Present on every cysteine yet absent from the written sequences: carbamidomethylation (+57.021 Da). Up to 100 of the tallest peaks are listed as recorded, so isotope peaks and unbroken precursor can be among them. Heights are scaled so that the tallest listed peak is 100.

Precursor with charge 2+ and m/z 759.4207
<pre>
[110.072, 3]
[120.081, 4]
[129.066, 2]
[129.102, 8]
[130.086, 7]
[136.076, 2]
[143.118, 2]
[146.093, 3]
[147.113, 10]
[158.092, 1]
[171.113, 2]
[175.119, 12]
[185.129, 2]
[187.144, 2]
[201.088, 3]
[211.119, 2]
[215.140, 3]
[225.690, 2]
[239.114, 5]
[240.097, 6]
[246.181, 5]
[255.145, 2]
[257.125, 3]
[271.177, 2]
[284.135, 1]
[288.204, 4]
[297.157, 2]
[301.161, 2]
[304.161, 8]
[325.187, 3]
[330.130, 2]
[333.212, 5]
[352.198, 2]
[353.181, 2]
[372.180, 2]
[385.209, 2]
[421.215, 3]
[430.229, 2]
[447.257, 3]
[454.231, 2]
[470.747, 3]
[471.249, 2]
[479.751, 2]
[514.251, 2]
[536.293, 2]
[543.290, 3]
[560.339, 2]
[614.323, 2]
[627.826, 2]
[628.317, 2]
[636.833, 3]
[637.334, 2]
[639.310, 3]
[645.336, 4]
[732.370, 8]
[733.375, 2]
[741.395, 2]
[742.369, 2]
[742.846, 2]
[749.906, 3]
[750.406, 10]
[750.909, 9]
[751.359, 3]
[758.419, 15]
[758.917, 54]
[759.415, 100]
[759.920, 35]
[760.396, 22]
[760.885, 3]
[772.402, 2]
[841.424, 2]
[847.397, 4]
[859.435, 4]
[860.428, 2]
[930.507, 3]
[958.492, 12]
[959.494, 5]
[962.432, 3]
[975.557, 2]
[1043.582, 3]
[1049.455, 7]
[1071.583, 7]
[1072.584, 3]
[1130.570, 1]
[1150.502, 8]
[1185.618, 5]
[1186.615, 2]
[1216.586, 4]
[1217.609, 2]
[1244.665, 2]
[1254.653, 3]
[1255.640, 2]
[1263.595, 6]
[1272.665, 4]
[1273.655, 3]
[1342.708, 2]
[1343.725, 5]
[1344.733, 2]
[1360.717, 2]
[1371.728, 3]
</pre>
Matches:
1) SGRLEAGTSVLNSVK (0.99)
Modified residues: none
Formula: C63H112N20O23
Calculated monoisotopic mass: 1516.8209 Da
Share of listed intensity explained: 53%
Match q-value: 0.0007
Source protein: Elongation factor G (fusA, A0ABY6IAE1)
Residues: 345-359
Species: Streptomyces peucetius
Precursor neutral mass: 1516.827 Da
Termini: one end was not made by the enzyme
Fragment ions: 147.113 y1, 246.181 y2, 333.212 y3, 447.257 y4, 560.339 y5, 975.557 y10, 301.161 b3, 543.290 b5, 614.323 b6, 772.402 b8, 859.435 b9, 958.492 b10, 479.751 b10^2+, 1071.583 b11, 536.293 b11^2+, 1185.618 b12, 1272.665 b13, 636.833 b13^2+, 1371.728 b14, 129.102 y1-18, 130.086 y1-17, 430.229 y4-17, 284.135 b3-17, 841.424 b9-18, 421.215 b9-18^2+, 470.747 b10-18^2+, 1254.653 b13-18, 1255.640 b13-17, 627.826 b13-18^2+, 628.317 b13-17^2+, 930.507 a10, 1043.582 a11, 1244.665 a13, 1343.725 a14, 750.406 parent-18^2+, 759.415 parent^2+, 471.249 b10-18^2+ iso1, 637.334 b13^2+ iso1, 750.909 parent-18^2+ iso1, 759.920 parent^2+ iso1, 959.494 b10 iso1, 1072.584 b11 iso1, 1186.615 b12 iso1, 1344.733 a14 iso1

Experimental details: Source species: Streptomyces peucetius subsp. caesius. Digestion protease: trypsin. Run on Q Exactive HF, fragmented with HCD.